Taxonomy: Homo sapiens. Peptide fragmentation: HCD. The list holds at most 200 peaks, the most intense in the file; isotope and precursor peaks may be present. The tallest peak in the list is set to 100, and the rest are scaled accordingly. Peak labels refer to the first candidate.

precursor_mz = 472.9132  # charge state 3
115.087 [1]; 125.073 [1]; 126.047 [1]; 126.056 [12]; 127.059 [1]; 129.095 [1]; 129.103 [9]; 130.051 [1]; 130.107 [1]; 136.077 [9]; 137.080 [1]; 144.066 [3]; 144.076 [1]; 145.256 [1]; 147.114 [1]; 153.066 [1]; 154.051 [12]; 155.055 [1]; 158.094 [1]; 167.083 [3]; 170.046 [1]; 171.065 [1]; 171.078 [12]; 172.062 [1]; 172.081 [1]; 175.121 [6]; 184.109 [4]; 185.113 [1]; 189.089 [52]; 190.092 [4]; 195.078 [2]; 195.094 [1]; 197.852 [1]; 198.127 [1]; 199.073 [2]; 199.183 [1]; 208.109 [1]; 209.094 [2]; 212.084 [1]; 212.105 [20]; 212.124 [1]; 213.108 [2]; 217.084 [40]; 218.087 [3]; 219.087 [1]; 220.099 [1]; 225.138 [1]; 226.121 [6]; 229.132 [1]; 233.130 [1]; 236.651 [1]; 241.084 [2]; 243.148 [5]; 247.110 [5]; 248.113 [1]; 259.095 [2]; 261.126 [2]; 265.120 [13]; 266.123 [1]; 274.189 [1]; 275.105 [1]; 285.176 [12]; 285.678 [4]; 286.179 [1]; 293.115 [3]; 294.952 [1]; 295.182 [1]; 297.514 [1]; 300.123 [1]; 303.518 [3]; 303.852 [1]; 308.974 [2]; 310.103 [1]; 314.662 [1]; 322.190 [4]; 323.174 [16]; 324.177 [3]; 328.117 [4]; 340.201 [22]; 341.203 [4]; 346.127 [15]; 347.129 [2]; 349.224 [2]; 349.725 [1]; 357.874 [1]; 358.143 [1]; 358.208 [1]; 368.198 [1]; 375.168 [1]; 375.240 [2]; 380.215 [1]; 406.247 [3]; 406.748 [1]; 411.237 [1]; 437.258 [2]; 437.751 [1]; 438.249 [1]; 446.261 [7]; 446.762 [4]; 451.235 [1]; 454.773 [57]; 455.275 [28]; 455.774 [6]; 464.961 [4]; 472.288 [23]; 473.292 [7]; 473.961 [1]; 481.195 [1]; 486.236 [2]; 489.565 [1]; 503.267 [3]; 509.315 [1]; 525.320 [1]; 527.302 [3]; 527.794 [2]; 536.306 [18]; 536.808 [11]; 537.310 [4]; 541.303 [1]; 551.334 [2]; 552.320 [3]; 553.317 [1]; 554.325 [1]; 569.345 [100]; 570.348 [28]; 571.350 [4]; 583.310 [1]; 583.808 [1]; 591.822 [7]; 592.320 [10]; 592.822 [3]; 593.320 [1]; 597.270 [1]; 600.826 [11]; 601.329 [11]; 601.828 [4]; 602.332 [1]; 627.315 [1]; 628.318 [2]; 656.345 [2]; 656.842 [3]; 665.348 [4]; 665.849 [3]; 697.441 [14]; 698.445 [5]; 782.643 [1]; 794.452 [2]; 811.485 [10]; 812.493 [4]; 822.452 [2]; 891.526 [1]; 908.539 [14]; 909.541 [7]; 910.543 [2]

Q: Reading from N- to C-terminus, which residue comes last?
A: Arginine [R].

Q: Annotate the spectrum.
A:
175.121 → y1
274.189 → y2
375.240 → y3
236.651 → y4^2
569.345 → y5
285.176 → y5^2
697.441 → y6
349.224 → y6^2
811.485 → y7
406.247 → y7^2
908.539 → y8
454.773 → y8^2
536.306 → y9^2
357.874 → y9^3
600.826 → y10^2
665.348 → y11^2
217.084 → b2
346.127 → b3
158.094 → y1-NH3
551.334 → y5-H2O
552.320 → y5-NH3
794.452 → y7-NH3
446.261 → y8-NH3^2
527.302 → y9-H2O^2
527.794 → y9-NH3^2
591.822 → y10-H2O^2
592.320 → y10-NH3^2
656.345 → y11-H2O^2
656.842 → y11-NH3^2
199.073 → b2-H2O
328.117 → b3-H2O
189.089 → a2
184.109 → int. PN-CO
212.105 → int. PN
233.130 → int. YP-CO
241.084 → int. EE-H2O
243.148 → int. NK
259.095 → int. EE
261.126 → int. YP
265.120 → int. EY-CO
275.105 → int. EY-H2O
293.115 → int. EY
340.201 → int. PNK
375.168 → int. YPN
437.258 → int. PNKP
503.267 → int. YPNK
136.077 → immonium Y
137.080 → immonium Y+i
185.113 → int. PN-CO+i
190.092 → a2+i
213.108 → int. PN+i
218.087 → b2+i
266.123 → int. EY-CO+i
285.678 → y5^2+i
286.179 → y5^2+2i
341.203 → int. PNK+i
347.129 → b3+i
349.725 → y6^2+i
358.208 → y9^3+i
406.748 → y7^2+i
446.762 → y8-NH3^2+i
455.275 → y8^2+i
455.774 → y8^2+2i
536.808 → y9^2+i
537.310 → y9^2+2i
570.348 → y5+i
571.350 → y5+2i
592.822 → y10-NH3^2+i
593.320 → y10-NH3^2+2i
601.329 → y10^2+i
601.828 → y10^2+2i
602.332 → y10^2+3i
665.849 → y11^2+i
698.445 → y6+i
812.493 → y7+i
909.541 → y8+i
910.543 → y8+2i

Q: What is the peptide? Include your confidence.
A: SEEYPNKPPTVR
Probability correct: 99%